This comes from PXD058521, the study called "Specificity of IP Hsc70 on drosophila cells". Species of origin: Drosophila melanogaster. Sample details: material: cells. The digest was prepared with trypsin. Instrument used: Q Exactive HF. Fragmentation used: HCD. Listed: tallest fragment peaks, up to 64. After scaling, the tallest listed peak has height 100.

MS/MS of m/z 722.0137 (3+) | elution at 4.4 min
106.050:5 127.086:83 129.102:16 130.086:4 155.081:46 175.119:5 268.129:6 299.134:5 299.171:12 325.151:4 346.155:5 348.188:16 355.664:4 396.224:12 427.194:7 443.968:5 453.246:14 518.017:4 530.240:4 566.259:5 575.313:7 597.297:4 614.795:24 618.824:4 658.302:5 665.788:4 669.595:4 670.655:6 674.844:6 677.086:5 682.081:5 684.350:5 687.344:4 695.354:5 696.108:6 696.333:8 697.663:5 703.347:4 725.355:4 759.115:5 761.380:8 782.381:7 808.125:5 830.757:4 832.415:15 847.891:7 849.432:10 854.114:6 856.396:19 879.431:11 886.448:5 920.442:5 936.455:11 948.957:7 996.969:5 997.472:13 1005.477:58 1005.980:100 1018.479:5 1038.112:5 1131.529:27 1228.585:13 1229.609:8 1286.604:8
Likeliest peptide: GPP(+15.99)GKP(+15.99)GQQGPP(+15.99)GEAGEGGINSK
Match probability: 0.75
Neutral mass: 2163.019 Da
Fragment assignments: 127.086 a_2 | 129.102 y_1-H2O | 130.086 y_1-NH3 | 155.081 b_2 | 268.129 b_3 | 299.134 int(P(+15.99)GQ) | 299.171 int(P(+15.99)GK) | 325.151 b_4 | 348.188 y_3 | 396.224 int(PP(+15.99)GK) | 427.194 int(P(+15.99)GQQ) | 453.246 b_5 | 575.313 y_6 | 597.297 int(P(+15.99)GKP(+15.99)GQ) | 614.795 y_13(2+) | 658.302 b_14-NH3(2+) | 670.655 y_21(3+) | 761.380 y_8 | 832.415 y_9 | 847.891 y_18-NH3(2+) | 856.396 y_18(2+) | 879.431 b_9 | 920.442 y_19(2+) | 936.455 b_10 | 948.957 y_20(2+) | 996.969 y_21-NH3(2+) | 997.472 y_21-NH3(2+) iso1 | 1005.477 y_21(2+) | 1005.980 y_21(2+) iso1 | 1018.479 y_11 | 1131.529 y_12 | 1228.585 y_13